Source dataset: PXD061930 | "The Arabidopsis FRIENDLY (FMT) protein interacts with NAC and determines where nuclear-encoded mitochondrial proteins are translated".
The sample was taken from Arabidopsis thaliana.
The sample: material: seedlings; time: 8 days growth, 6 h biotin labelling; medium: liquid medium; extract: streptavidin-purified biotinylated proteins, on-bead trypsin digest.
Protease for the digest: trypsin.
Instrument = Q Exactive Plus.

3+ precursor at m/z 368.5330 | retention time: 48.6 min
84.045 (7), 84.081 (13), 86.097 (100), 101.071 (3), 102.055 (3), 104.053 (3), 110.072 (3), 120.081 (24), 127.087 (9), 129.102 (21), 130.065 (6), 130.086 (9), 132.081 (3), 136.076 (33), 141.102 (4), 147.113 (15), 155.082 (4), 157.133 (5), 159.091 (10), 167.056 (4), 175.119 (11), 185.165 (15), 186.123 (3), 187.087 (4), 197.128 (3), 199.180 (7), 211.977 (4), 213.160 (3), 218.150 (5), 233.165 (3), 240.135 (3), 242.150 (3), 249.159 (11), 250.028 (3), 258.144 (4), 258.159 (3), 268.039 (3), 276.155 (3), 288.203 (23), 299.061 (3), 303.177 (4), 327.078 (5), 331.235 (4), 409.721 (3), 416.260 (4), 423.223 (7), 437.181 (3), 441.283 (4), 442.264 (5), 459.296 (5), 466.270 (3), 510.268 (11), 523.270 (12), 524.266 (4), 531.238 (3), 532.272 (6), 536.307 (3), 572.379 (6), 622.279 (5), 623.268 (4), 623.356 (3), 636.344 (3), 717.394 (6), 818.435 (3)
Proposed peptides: {"VWTGKEDIR": 0.85, "VWTGKEDLR": 0.10}
The I/L forms fit the peaks equally well.
PTMs: none | Theoretical neutral mass: 1102.5771 Da | Intensity explained: 37% | Backbone bonds with an ion: 5 of 8 | Observed mass: 1102.577 Da | Order not shown by the fragments: V1-W2, G4-K5, E6-D7
Labelled peaks (top candidate):
m/z 84.045: imm E-H2O
m/z 84.081: imm K-NH3
m/z 86.097: imm L/I
m/z 102.055: imm E
m/z 159.091: imm W
m/z 175.119: y1
m/z 258.159: a2
m/z 288.203: y2
m/z 409.721: y7++
m/z 532.272: y4
m/z 717.394: y6
m/z 818.435: y7